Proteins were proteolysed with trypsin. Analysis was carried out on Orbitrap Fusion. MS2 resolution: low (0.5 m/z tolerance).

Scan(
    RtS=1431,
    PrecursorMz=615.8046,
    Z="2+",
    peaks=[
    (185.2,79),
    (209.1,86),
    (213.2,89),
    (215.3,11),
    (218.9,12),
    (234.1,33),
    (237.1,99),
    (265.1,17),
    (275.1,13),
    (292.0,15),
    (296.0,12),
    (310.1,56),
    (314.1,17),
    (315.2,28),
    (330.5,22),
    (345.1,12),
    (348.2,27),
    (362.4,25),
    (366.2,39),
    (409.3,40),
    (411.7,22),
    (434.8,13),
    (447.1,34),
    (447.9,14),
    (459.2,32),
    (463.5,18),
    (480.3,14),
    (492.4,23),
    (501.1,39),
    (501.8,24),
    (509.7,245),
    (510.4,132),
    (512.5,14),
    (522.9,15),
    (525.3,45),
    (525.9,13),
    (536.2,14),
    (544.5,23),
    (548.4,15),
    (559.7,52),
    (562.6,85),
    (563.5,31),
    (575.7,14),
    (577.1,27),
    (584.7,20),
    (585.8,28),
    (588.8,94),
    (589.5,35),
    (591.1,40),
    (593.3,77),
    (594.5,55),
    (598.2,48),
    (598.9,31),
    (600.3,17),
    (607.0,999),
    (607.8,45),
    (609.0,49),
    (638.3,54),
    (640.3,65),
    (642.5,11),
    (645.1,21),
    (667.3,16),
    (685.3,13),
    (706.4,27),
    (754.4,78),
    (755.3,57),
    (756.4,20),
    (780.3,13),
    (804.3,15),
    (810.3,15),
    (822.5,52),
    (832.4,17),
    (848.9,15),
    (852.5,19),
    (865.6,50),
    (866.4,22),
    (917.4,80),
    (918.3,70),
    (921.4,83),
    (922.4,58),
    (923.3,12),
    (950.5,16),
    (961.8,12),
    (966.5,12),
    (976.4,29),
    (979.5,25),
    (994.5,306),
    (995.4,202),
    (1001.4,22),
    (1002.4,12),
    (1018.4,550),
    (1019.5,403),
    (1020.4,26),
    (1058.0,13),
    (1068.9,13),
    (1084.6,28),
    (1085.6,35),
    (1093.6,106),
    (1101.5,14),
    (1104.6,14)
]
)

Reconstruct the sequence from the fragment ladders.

Precursor m/z 615.8046 at 2+ works out to 1229.595 Da neutral mass.

y ions in order from the C-terminus, measured from water plus a proton (19.018):
y2 234.1: +215.1 = possibly K/Q + S, or N + T (order not shown)
y4 525.3: +291.2 = possibly C(+57.02) + M, or K/Q + Y (order not shown)
y5 640.3: +115.0 = D
y6 754.4: +114.1 = N
y7 917.4: +163.0 = Y
y8 1018.4: +101.0 = T
Last y ion to whole peptide (MH+): 212.2 = possibly D + P, or L/I + V (order not shown)

Series: b; read from: N-terminus; start: a proton (1.007):
b2 213.2: +212.2 = possibly D + P, or L/I + V (order not shown)
b 706.4: +493.2 = a stretch that the mass alone does not identify
b 1084.6: +378.2 = a stretch that the mass alone does not identify
MH+ less water exceeds the last b ion by 128.0, corresponding to K/Q

From b 1084.6, y 234.1 and the neutral mass: 87.1 = S

Combined: [212.2 Da]TYND[291.2 Da]S(K/Q). These steps give only the mass of each gap.

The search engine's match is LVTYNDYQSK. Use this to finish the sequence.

Gap 212.2 -> LV (212.152)
Gap 291.2 -> YQ (291.122)
Peptide mass: 1229.593 Da (calculated).

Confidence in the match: 99%
Peak labels: [(234.1, "y2"), (525.3, "y4"), (640.3, "y5"), (754.4, "y6"), (917.4, "y7"), (1018.4, "y8"), (509.7, "y8++"), (213.2, "b2"), (706.4, "b6"), (1084.6, "b9"), (1001.4, "y8-NH3"), (979.5, "b8-H2O"), (185.2, "a2"), (607.0, "prec-H2O++"), (1002.4, "y8-NH3 isotope"), (1019.5, "y8 isotope")]